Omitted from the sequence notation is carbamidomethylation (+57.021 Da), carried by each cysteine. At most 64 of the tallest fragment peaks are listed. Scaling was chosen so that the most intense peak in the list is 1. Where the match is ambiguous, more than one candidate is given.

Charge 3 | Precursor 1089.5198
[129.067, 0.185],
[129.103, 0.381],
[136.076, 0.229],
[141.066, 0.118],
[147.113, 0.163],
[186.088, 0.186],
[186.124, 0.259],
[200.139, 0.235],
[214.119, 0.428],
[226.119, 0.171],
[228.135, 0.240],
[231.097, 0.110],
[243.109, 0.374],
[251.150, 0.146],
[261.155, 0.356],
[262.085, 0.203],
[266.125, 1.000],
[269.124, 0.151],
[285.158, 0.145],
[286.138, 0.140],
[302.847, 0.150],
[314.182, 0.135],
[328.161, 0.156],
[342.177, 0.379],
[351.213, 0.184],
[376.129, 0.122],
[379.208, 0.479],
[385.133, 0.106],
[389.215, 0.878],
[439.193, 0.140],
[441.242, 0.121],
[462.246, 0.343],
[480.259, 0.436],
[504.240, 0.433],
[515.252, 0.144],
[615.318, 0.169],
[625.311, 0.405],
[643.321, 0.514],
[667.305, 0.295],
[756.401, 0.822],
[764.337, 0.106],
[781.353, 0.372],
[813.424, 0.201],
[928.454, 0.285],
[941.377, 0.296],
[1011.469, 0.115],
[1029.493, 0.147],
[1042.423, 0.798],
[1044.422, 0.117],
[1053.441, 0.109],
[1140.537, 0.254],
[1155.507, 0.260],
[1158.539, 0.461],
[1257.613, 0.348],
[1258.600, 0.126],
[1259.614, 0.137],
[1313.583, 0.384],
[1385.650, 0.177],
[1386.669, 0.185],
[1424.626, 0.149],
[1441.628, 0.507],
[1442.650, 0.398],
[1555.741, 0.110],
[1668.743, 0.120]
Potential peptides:
1. AGHLTYLGDTEVGANVNIGAGTITCNYDGANK (confident)
Modifications: only the fixed ones
Chemical formula: C138H216N40O50S
Protein match: Bifunctional protein GlmU (glmU, B4F0E9)
Species: Proteus mirabilis
Observed mass: 3265.538 Da
Annotated peaks: 266.125 [b3]; 389.215 [y4]; 756.401 [b7]; 1042.423 [y9]; 643.321 [b6]; 1441.628 [y14]; 379.208 [b4]; 1158.539 [b11]; 480.259 [b5]; 504.240 [y5]; 214.119 [int(NV)]; 625.311 [b6-H2O]; 1313.583 [y12]; 129.103 [y1-H2O]; 342.177 [int(VGAN)]; 243.109 [int(GAN)]; 781.353 [y7]; 261.155 [y2]; 1257.613 [b12]; 462.246 [b5-H2O]; 941.377 [y8]; 667.305 [y6]; 928.454 [b9]; 1155.507 [y10]; 186.124 [int(NV-CO)]; 1140.537 [b11-H2O]; 228.135 [int(NI)]; 200.139 [int(NI-CO)]; 136.076 [imm. Y]; 262.085 [int(TC)]; 813.424 [b8]; 186.088 [int(AN)]; 129.067 [b2]; 351.213 [a4]; 1385.650 [b14]; 147.113 [y1]; 328.161 [int(NVN)]; 1424.626 [y14-NH3]; 1029.493 [b10]; 251.150 [int(HL)]; 285.158 [int(ANV)]; 515.252 [b10++]; 286.138 [int(LGD)]; 314.182 [y3-H2O]; 376.129 [int(TCN)]; 441.242 [int(NVNI)]; 1668.743 [y16]; 231.097 [int(TE)]

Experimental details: The study's record names Candida albicans and Proteus mirabilis HI4320. The digest was prepared with trypsin. Run on Q Exactive HF.